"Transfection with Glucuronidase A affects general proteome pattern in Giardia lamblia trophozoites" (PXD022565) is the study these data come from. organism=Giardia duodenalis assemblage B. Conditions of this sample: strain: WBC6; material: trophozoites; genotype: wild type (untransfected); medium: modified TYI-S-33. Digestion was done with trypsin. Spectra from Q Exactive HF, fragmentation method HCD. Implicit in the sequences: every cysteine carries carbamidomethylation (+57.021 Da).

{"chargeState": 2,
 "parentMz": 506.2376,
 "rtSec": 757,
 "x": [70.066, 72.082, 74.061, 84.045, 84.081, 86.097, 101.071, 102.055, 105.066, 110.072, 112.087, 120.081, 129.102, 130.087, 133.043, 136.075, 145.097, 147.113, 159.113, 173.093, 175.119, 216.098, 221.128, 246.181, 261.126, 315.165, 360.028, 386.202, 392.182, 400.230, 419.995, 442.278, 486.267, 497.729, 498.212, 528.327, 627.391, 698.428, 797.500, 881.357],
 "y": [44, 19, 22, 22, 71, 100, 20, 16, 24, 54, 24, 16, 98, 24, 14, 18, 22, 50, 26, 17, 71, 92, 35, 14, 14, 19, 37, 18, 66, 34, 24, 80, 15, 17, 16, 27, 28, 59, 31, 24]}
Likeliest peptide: IDREYCR
Confidence in the match: 95%
Chemical formula: C41H66N14O14S | Precursor error: +0.3 ppm | Bonds covered: 3 of 6 | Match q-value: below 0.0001
Peaks accounted for: Imm-E-H2O = 84.045, Imm-L/I = 86.097, Imm-E = 102.055, Imm-R-NH3 = 112.087, Imm-C(cam) = 133.043, Imm-Y = 136.075, y1 = 175.119, y5²⁺ = 392.182, prec-NH3²⁺ = 497.729, y3 = 498.212, y6-NH3 = 881.357
Likely also present: SQVAVKPAGR [z=2] - b2 = 216.098, b3 = 315.165, b4 = 386.202, y4 = 400.230, y5 = 528.327, y6 = 627.391, y7 = 698.428, y8 = 797.500